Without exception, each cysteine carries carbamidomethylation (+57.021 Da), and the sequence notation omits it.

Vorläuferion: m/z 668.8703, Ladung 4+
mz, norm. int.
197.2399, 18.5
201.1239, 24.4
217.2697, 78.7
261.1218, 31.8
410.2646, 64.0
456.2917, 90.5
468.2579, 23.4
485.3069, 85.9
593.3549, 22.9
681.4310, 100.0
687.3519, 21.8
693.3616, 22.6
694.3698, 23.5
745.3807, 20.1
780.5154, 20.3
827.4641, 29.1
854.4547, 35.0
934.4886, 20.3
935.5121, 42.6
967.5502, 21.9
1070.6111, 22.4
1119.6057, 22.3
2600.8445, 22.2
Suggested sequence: SPLNLESLLDSVTALALDLNHPALR (prob. 90%)
Calculated monoisotopic mass: 2671.4545 Da
Bonds covered: 6 of 24
From protein: Rho-associated protein kinase 2 (rock2b, A0A8M9PP53)
Residues: 25-49
Protein's organism: Danio rerio
Residues whose order the peaks leave open: S1-L8, D10-L15, A16-L17, D18-N20, P22-R25
Peaks accounted for: 456.29 -> y4 | 935.51 -> y8 | 854.45 -> b8 | 468.26 -> y8^2 | 593.35 -> y5 | 1119.61 -> y10 | 967.55 -> b9

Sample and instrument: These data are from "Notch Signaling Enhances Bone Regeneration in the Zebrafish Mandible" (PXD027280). The sample comes from Danio rerio. Experimental condition: material: regenerating mandible tissue. Digestion was done with trypsin. Instrument of acquisition: Q Exactive HF. Processing: isotope clusters collapsed and converted to charge 1; other peaks left as measured.